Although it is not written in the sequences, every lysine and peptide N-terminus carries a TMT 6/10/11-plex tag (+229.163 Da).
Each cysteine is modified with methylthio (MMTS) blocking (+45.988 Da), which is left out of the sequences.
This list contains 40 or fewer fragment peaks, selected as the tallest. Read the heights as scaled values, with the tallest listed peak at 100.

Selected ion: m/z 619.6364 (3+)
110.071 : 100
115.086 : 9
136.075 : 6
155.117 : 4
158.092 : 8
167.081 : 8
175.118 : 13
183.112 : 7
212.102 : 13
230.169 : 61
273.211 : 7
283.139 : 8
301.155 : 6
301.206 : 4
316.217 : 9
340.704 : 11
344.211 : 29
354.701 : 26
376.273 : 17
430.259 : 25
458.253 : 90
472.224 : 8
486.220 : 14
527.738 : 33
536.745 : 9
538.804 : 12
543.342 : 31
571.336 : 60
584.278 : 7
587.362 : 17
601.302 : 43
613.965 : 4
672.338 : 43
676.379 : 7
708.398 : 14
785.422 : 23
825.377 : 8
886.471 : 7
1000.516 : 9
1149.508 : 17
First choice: NNIHCNTIAPNAGSR 0.99
Modified residues: only the fixed ones
Theoretical neutral mass: 1855.8984 Da
Precursor mass error: -5.9 ppm
What each peak is: 110.071 is H immonium; 158.092 is y1-NH3; 175.118 is y1; 212.102 is internal-PN; 230.169 is cleaved tag; 283.139 is internal-APN; 301.155 is y6 2+; 316.217 is a1; 344.211 is b1; 354.701 is b4 2+; 430.259 is a2; 458.253 is b2; 486.220 is b6 2+; 527.738 is b7-H2O 2+; 536.745 is b7 2+; 543.342 is a3; 571.336 is b3; 584.278 is y6-NH3; 601.302 is y6; 613.965 is precursor-NH3 3+; 672.338 is y7; 708.398 is b4; 785.422 is y8; 886.471 is y9; 1000.516 is y10; 1149.508 is y11

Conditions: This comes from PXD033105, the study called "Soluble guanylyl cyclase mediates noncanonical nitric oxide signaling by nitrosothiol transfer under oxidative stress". Species listed for the study: Mus musculus and Rattus norvegicus. The study asks how soluble guanylyl cyclase (GC1) alpha subunit transfers nitrosothiols to other proteins (transnitrosation) under oxidative stress, including to oxidized thioredoxin 1 and RhoA. Cysteine S-nitrosation targets were identified by TMT-labelled quantitative proteomics with biotin-switch enrichment of modified peptides. The peptides result from digestion with trypsin. Analysis was carried out on Q Exactive HF.